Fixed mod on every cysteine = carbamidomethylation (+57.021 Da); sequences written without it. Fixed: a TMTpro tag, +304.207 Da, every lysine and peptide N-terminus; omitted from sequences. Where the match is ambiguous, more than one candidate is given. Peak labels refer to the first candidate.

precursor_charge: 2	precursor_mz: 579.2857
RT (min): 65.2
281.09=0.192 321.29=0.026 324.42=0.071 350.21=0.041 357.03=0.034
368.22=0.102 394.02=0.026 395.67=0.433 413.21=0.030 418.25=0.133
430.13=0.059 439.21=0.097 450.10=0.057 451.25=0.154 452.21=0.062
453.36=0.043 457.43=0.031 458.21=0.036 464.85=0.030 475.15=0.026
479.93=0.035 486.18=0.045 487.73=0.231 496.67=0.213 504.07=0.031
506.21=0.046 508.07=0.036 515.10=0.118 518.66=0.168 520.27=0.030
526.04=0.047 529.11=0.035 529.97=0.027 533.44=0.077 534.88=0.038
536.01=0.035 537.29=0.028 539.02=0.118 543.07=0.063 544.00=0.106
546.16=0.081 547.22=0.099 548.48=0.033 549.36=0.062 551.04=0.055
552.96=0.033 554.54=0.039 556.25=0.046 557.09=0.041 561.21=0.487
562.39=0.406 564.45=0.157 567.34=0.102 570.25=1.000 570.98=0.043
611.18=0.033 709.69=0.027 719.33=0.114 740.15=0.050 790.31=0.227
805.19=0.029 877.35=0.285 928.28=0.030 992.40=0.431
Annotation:
281.09: y(2)+
368.22: y(3)+
439.21: y(4)+
611.18: y(6)+
740.15: y(7)+
418.25: b(1)+
547.22: b(2)+
719.33: b(4)+
790.31: b(5)+
877.35: b(6)+
992.40: b(7)+
570.25: precursor-H2O++
ID: LEGDASDF
Confidence in the match: 99%
Chemical formula: C44[13C]7H77N9[15N]2O19
Calculated mass: 1156.5573 Da
Share of listed intensity explained: 39%
Backbone bonds with an ion: 6 of 7
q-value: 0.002
Species: Homo sapiens

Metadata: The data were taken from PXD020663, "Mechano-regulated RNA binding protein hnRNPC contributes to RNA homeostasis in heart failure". Organism: Homo sapiens. The peptides come from proteins digested with trypsin. The instrument was Orbitrap Fusion Lumos, and the fragmentation method was CID. Low-resolution MS/MS; allow 0.5 m/z on fragment masses.